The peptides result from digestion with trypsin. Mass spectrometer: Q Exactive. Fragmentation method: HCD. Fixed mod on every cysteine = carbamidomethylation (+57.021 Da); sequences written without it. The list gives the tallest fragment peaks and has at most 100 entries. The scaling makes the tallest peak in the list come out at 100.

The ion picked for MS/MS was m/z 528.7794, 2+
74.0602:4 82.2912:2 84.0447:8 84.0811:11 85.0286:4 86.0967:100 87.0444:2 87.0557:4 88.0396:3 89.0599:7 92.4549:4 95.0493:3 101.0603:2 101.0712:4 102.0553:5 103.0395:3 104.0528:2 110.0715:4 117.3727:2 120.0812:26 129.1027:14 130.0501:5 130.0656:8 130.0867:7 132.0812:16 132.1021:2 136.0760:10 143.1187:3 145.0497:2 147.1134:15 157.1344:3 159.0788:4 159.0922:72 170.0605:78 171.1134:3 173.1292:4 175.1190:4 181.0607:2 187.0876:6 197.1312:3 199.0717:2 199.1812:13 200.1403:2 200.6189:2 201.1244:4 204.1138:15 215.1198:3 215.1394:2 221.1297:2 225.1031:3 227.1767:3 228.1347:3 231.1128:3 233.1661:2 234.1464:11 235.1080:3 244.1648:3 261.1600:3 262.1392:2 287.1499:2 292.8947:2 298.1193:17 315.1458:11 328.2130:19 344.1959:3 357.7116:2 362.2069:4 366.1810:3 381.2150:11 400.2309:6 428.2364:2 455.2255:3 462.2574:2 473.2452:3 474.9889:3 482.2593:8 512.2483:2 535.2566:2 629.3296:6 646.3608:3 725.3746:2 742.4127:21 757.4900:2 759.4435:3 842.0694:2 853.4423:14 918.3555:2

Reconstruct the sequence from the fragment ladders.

Neutral mass 1055.544 Da (precursor m/z 528.7794, 2+).

With water plus a proton (19.018) as the starting point, the y ladder from the C-terminus reads:
y1 147.1134: +128.0956 = K
y2 234.1464: +87.0330 = S
y3 381.2150: +147.0686 = F
y4 482.2593: +101.0443 = T
y5 629.3296: +147.0703 = F
y6 742.4127: +113.0831 = L/I
End of the y ladder to MH+: 314.14 = maybe Q + W; order not shown

b series read N-terminus first; origin at a proton (1.007):
b2 315.1458: +314.1385 = maybe Q + W; order not shown
b3 428.2364: +113.0906 = L/I

These singly charged ions give only part of the sequence: [314.1385 Da]LFTFSK. L stands for leucine or isoleucine, which have the same mass.

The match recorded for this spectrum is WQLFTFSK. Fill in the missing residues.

- WQ: calculated 314.138, observed 314.1385
Whole peptide: calculated 1055.544 Da, measured 1055.544.

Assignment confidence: firm
Identified fragments:
L/I immonium	86.0967
W immonium	159.0922
F immonium	120.0812
y6	742.4127
b2-NH3	298.1193
y1	147.1134
y1-H2O	129.1027
y7-NH3	853.4423
y2	234.1464
y3	381.2150
b2	315.1458
K-NH3 immonium	84.0811
Q-NH3 immonium	84.0447
y4	482.2593
y1-NH3	130.0867
a3	400.2309
y5	629.3296
internal LFT	362.2069
Q immonium	101.0712
T immonium	74.0602
internal LF	261.1600
internal LFT-H2O	344.1959
internal FS	235.1080
internal LF-CO	233.1661
a2	287.1499
b3	428.2364
y6-NH3	725.3746